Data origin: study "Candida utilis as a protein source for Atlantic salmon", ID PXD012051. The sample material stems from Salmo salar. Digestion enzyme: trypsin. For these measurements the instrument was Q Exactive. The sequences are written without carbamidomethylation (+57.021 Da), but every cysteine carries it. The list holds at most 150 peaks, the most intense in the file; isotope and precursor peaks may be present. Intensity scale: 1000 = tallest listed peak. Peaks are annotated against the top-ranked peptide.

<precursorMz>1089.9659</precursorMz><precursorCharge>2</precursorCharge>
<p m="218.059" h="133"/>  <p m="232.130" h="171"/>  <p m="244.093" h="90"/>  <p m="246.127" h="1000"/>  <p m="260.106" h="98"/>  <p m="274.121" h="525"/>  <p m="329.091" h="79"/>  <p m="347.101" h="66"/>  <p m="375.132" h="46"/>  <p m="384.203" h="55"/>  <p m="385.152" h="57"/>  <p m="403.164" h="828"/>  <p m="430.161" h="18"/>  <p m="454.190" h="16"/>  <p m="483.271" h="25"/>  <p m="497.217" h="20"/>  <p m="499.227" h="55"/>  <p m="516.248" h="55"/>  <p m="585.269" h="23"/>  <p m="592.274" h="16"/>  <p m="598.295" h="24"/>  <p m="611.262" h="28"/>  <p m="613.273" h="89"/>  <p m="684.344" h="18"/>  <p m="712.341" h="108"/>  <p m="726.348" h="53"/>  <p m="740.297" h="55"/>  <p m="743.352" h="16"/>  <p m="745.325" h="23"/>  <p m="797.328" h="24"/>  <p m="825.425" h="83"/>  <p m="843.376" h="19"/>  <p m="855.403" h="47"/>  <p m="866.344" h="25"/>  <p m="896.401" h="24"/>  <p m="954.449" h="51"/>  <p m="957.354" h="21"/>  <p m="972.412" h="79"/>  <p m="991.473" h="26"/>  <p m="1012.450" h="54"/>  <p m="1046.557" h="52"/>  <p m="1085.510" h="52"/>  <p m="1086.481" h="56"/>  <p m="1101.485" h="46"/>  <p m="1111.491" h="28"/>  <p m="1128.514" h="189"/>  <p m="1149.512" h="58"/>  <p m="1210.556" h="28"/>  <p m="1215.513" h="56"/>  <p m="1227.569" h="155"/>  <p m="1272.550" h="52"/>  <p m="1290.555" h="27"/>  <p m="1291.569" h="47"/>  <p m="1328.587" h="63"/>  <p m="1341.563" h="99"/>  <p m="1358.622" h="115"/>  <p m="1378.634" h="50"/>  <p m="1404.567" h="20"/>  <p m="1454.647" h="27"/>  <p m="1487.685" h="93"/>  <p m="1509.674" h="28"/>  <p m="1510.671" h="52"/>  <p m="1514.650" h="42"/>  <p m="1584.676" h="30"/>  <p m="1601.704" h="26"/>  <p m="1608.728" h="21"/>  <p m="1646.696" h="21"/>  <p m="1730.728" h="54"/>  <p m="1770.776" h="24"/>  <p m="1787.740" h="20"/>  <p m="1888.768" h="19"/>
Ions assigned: 232.130 y2, 274.121 b2, 403.164 b3, 516.248 b4, 745.325 b6, 991.473 b8, 1128.514 b9, 1227.569 b10, 1358.622 b11, 1487.685 b12, 1601.704 b13, 1730.728 b14, 1787.740 b15, 375.132 y3-17, 1888.768 y16-17, 385.152 b3-18, 613.273 b5-17, 1111.491 b9-17, 1210.556 b10-17, 1584.676 b13-17, 1770.776 b15-17, 246.127 a2, 218.059 int(GC), 244.093 int(EN), 260.106 int(CV), 329.091 int(EGC-18), 347.101 int(EGC), 384.203 int(FVH), 483.271 int(FVHV), 497.217 int(HVME), 499.227 int(DFVH)
Peptide call: CLEINDFVHVMENEGCVN
How sure: 99%
Mods: only the fixed ones
Elemental formula: C90H139N25O32S3
Monoisotopic mass: 2177.9180 Da
Error: -0.4 ppm
Backbone bonds with an ion: 13 of 17
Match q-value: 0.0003
From protein: Complement C3 isoform X1 (LOC106564830, A0A1S3L7F1)
Position in protein: 1635-1652